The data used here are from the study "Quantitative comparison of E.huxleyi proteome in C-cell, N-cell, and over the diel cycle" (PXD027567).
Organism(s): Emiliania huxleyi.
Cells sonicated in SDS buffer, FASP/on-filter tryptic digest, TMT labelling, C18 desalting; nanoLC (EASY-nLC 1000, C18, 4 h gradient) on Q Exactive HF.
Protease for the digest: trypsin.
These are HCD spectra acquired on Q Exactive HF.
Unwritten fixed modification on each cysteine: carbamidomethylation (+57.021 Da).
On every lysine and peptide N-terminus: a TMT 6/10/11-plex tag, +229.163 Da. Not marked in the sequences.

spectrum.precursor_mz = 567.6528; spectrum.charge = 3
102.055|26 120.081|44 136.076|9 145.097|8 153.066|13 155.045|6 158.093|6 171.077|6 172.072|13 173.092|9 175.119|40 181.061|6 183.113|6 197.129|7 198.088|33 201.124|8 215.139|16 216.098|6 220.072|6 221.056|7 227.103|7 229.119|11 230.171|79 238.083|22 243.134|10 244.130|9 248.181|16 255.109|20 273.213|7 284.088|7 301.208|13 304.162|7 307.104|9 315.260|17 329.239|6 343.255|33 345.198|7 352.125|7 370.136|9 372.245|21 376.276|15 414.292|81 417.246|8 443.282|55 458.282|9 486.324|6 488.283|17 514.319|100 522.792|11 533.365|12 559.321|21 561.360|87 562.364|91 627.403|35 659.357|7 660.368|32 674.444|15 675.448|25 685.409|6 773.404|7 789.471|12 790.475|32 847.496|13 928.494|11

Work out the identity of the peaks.
immonium E (102.06); y1-NH3 (158.09); y1 (175.12); intact tag (230.17); internal TAA (244.13); a1 (273.21); b1 (301.21); y2 (304.16); b2 (372.25); y3 (417.25); b3 (443.28); a4 (486.32); y4 (488.28); b4 (514.32); y5 (559.32); b5 (627.40); y6 (660.37); b8 (928.49)

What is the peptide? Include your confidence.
{"AAAALEGDITAALER": "secure"}

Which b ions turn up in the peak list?
b1, b2, b3, b4, b5 and b8.

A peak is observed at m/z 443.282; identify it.
Ion b3 is the peak at m/z 443.282: the first 3 residues (AAA), charge 1+.